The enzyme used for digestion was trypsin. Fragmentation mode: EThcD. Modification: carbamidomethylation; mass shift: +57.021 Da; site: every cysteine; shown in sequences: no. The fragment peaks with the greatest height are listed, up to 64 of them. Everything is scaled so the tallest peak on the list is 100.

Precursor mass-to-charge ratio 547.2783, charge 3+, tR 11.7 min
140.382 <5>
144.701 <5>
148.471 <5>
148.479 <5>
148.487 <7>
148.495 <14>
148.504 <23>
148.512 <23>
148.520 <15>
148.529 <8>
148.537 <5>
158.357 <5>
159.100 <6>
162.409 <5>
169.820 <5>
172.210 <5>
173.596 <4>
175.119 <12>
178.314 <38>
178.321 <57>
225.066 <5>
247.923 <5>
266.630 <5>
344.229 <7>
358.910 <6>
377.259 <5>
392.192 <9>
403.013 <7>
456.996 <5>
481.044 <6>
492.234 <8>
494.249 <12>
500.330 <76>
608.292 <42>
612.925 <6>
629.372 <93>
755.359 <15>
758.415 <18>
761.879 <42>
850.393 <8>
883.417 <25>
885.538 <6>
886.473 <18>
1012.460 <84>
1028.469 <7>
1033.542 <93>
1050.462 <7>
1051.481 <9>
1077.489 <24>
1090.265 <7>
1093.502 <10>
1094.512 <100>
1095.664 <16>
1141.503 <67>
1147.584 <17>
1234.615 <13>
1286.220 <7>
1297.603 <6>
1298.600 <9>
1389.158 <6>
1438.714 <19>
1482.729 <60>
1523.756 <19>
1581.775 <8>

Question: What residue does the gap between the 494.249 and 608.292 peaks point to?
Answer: With a residue mass of 114.043, asparagine (N) matches the gap of 114.043.

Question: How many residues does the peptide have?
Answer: It has 13 residues.

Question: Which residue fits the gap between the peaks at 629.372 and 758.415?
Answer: Observed difference: 129.043. Matching residue: glutamate (E). Residue mass: 129.043.

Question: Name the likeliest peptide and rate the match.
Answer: TKPREEQFNSTFR [very high, 99%]

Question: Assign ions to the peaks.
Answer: y1 at 175.119, y8 at 1028.469, z1 at 159.100, z4 at 494.249, z5 at 608.292, z6 at 755.359, z7 at 883.417, z8 at 1012.460, z9 at 1141.503, z10 at 1297.603, z12++ at 761.879, c3 at 344.229, c4 at 500.330, c5 at 629.372, c6 at 758.415, c7 at 886.473, c8 at 1033.542, c9 at 1147.584, c10 at 1234.615, c12 at 1482.729, z12+H at 1523.756, z10 13C at 1298.600

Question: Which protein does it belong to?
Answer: Immunoglobulin heavy constant gamma 2 (IGHG2, P01859), residues 168 to 180.

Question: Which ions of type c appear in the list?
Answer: c3, c4, c5, c6, c7, c8, c9, c10 and c12.

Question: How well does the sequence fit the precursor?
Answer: The m/z should be 547.2777 in theory, so the error is +1.0 ppm.

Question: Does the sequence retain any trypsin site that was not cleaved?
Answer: 1 missed, following R4.